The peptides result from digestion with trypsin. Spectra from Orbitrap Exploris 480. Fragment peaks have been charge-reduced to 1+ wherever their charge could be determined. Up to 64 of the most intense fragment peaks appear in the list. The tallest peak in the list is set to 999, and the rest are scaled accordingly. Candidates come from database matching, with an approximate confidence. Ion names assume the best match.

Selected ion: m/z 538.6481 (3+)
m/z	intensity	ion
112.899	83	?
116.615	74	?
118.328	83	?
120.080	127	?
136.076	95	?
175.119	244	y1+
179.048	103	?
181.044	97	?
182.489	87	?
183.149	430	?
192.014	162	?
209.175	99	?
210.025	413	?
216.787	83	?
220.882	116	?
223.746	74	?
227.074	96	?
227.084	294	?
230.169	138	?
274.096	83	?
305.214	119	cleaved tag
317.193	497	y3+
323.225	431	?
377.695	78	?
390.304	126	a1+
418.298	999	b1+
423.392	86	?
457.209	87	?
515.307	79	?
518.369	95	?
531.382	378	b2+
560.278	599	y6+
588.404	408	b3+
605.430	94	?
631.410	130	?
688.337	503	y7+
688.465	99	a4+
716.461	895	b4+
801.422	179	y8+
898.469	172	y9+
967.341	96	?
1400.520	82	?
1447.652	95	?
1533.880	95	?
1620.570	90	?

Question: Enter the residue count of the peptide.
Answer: Residue count: 13.

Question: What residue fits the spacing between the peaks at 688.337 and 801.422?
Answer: Taking the difference yields 113.085, in agreement with leucine or isoleucine (L/I), residue mass 113.084.

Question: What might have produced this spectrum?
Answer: [TMTpro]-LLGQPLQGADAAR (confidence 0.99)

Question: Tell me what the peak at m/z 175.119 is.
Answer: m/z 175.119 corresponds to y1+, i.e. the last residue (R), charge 1+.

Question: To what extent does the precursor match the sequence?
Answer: The computed m/z is 538.6480; the error is therefore +0.2 ppm.